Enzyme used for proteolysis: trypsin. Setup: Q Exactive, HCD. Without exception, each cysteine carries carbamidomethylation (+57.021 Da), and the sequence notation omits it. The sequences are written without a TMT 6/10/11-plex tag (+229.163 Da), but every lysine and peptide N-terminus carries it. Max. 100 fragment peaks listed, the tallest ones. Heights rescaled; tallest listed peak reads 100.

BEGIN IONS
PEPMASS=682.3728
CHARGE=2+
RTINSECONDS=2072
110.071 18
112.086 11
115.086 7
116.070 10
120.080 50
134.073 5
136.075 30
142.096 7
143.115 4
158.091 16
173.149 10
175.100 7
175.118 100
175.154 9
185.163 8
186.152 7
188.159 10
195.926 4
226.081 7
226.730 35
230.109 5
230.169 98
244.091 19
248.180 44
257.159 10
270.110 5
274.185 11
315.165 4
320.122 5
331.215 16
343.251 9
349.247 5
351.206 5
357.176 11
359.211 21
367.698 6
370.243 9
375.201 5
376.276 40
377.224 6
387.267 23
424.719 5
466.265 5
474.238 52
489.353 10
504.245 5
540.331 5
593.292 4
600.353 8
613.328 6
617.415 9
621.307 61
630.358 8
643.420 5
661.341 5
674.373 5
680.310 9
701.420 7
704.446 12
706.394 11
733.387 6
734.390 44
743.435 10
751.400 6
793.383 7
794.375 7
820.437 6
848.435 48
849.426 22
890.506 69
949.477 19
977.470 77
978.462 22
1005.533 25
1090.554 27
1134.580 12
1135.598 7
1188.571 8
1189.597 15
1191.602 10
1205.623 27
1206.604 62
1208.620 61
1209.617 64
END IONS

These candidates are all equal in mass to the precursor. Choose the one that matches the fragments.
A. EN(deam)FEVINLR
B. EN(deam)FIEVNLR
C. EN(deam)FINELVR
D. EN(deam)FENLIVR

Best fit: C
b and y ions matched in the spectrum: 9 for A, 10 for B, 14 for C and 12 for D.

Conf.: 99%
Interpreted peaks: 112.086: immonium R-NH3, 120.080: immonium F, 158.091: y1-NH3, 175.118: y1, 226.081: NE-H2O internal, 230.169: whole tag, 244.091: NE internal, 257.159: y2-NH3, 274.185: y2, 331.215: a1, 357.176: INE internal, 359.211: b1, 370.243: y3-NH3, 375.201: FIN internal, 387.267: y3, 474.238: b2, 504.245: FINE internal, 613.328: y5-NH3, 621.307: b3, 630.358: y5, 706.394: a4, 734.390: b4, 743.435: y6, 820.437: a5, 848.435: b5, 849.426: b5 isotope, 890.506: y7, 949.477: a6, 977.470: b6, 978.462: b6 isotope, 1005.533: y8, 1090.554: b7